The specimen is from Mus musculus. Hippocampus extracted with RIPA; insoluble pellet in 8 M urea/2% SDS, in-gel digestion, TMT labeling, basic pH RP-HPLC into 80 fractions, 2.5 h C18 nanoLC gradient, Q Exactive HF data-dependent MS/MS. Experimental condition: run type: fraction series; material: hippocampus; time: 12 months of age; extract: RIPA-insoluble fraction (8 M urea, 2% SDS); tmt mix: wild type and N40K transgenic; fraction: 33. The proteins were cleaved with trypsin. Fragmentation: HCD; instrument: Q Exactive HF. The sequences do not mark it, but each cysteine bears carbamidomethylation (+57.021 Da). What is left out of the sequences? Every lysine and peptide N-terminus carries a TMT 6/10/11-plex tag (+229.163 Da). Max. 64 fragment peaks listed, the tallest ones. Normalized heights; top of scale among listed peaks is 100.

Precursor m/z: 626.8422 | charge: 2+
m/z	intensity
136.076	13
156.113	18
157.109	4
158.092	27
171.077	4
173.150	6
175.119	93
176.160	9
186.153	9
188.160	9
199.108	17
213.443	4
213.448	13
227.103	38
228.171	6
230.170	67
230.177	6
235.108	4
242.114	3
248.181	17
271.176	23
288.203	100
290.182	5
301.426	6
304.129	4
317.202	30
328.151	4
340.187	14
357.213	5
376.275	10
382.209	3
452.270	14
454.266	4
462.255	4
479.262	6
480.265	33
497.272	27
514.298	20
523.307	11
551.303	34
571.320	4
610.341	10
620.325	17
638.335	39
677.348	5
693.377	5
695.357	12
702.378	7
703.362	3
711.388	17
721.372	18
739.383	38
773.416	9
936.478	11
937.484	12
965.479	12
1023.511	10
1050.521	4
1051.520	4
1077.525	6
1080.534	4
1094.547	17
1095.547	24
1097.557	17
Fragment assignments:
y1 +R 175.12
y2 +L 288.20
y4 +PE 514.30
y6 +ST 702.38
y7 +A 773.42
y8 +Y 936.48
b1 +S 317.20
b2 +Y 480.27
b3 +A 551.30
b4 +S 638.34
b5 +T 739.38
b7 +PE 965.48
y1-H2O 157.11
y1-NH3 158.09
y2-NH3 271.18
y4-NH3 497.27
b2-H2O 462.26
b4-H2O 620.33
b5-H2O 721.37
a2 452.27
a3 523.31
a4 610.34
a5 711.39
a7 937.48
int TP 199.11
int PE 227.10
int YA 235.11
int TPE 328.15
int PEL 340.19
imm(Y) 136.08
whole tag 230.17
Match: SYASTPELR [99%]
Modifications: only the fixed ones
Theoretical neutral mass: 1251.6662 Da
Precursor error: +2.9 ppm
Backbone bonds with an ion: 7 of 8
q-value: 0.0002
Neutral mass: 1251.670 Da
Order not fixed by the main ion series: P6-E7